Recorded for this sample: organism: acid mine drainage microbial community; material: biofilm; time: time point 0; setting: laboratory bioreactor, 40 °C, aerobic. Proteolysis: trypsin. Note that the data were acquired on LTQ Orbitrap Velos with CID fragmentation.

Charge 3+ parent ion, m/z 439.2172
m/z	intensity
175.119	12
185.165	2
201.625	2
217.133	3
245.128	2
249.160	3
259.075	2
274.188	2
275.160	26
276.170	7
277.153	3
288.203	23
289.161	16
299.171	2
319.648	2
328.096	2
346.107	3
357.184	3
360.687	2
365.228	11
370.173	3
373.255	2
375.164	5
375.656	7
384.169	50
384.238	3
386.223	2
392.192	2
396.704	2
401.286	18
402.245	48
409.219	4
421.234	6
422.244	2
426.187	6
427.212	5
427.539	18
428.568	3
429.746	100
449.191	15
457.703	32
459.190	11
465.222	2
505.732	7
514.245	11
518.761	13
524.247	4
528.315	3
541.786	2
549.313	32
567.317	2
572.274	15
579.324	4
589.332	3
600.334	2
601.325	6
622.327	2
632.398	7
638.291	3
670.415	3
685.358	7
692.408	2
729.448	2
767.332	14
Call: HSAIDNEFINR
ID confidence: very high
Theoretical neutral mass: 1314.6317 Da
Mass error: -1.4 ppm
Intensity explained: 48%
Bond coverage: 7 of 10
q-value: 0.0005
Matched peaks:
| m/z | ion |
|---|---|
| 175.119 | y1+ |
| 201.625 | y3++ |
| 275.160 | y4++ |
| 289.161 | y2+ |
| 319.648 | b6++ |
| 375.164 | b7-H2O++ |
| 375.656 | b7-NH3++ |
| 384.169 | b7++ |
| 384.238 | y3-H2O+ |
| 396.704 | y6++ |
| 402.245 | y3+ |
| 409.219 | b4+ |
| 449.191 | b8-NH3++ |
| 457.703 | b8++ |
| 505.732 | b9-NH3++ |
| 514.245 | b9++ |
| 524.247 | b5+ |
| 549.313 | y4+ |
| 638.291 | b6+ |
| 767.332 | b7+ |